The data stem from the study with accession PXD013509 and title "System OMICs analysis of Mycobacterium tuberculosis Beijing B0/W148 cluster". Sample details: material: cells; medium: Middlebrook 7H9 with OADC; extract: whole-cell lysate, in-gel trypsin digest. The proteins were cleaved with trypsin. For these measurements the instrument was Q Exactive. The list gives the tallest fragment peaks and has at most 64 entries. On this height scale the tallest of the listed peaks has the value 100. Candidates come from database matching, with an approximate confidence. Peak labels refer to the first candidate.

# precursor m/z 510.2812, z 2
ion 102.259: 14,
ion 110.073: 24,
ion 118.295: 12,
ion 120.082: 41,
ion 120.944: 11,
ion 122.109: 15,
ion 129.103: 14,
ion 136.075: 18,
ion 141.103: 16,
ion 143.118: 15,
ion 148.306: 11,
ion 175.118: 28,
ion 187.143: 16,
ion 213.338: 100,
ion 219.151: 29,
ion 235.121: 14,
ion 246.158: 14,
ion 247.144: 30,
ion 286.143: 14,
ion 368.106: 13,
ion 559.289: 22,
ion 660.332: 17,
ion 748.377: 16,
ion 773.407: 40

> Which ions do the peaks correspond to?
{"120.082": "imm F", "175.118": "y1", "219.151": "a2", "246.158": "y2", "247.144": "b2", "559.289": "y5", "660.332": "y6", "773.407": "y7"}

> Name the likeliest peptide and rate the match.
{"VFLTPESAR": "99%"}